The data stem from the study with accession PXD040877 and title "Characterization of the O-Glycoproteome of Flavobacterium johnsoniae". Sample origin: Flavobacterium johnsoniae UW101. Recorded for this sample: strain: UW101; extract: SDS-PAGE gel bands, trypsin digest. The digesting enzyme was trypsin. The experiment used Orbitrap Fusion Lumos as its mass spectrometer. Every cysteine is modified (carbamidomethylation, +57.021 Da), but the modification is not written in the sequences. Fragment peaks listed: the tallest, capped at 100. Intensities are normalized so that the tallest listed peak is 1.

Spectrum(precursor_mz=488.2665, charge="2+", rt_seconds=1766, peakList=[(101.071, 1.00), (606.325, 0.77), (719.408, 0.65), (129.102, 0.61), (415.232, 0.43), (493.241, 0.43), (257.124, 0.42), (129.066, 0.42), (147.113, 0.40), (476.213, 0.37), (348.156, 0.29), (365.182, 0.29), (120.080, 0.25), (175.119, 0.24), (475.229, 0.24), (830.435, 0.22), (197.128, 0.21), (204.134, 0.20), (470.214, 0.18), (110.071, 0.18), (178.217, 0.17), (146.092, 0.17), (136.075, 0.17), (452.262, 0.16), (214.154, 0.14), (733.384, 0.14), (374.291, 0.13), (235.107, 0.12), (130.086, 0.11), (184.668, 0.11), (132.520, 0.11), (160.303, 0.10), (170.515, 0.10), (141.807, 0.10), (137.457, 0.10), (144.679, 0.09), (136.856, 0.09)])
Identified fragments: 101.07 is a2, 129.07 is b2, 129.10 is y1-H2O, 130.09 is y1-NH3, 147.11 is y1, 257.12 is b3, 348.16 is y2-NH3, 365.18 is y2, 475.23 is y3-H2O, 476.21 is y3-NH3, 493.24 is y3, 606.33 is y4, 719.41 is y5, 830.44 is y6-NH3
Interpretation: GAQILQW(+31.99)K (confidence 90%)
Theoretical neutral mass: 974.5185 Da | Precursor mass error: -0.1 ppm | Explained intensity: 63% | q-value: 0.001 | Source protein: Uncharacterized protein (Fjoh_0609, A5FMC3) | Species: Flavobacterium johnsoniae | Observed mass: 974.518 Da